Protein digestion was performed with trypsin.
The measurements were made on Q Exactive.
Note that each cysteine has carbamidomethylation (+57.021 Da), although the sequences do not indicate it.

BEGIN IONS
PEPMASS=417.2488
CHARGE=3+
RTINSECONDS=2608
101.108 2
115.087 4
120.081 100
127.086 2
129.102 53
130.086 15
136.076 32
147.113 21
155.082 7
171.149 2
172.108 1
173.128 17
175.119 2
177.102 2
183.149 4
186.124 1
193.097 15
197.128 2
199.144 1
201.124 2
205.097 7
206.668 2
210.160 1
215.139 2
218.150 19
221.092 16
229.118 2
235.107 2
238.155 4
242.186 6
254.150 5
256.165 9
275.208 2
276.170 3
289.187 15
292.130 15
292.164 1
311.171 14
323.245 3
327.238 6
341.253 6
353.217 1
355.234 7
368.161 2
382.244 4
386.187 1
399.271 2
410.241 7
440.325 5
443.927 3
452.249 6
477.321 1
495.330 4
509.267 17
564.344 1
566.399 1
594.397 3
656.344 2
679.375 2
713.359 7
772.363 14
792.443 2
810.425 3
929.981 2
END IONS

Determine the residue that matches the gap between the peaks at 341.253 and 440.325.
The two peaks differ by 99.072; this matches valine (V), residue mass 99.068.

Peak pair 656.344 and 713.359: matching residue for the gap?
It works out to 57.015, which fits glycine (G) (residue mass 57.021).

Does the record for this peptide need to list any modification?
No modifications to list.

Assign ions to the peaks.
101.108 (imm K), 120.081 (imm F), 127.086 (int PG-CO), 129.102 (y1-H2O), 130.086 (y1-NH3), 136.076 (imm Y), 147.113 (y1), 155.082 (int PG), 171.149 (int VV-CO), 177.102 (int GF-CO), 193.097 (int GY-CO), 197.128 (int VP), 199.144 (int VV), 201.124 (y2-NH3), 205.097 (int GF), 218.150 (y2), 221.092 (int GY), 235.107 (int YA), 242.186 (b2), 254.150 (int VPG), 289.187 (y3), 292.130 (int GYA), 323.245 (b3-H2O), 327.238 (int KVV), 341.253 (b3), 353.217 (int VVPG), 368.161 (int FGY), 440.325 (b4), 452.249 (y4), 509.267 (y5), 566.399 (a6), 594.397 (b6), 656.344 (y6), 713.359 (y7), 810.425 (y8)

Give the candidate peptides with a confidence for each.
LKVVPGFGYAAK
Assignment confidence: 99%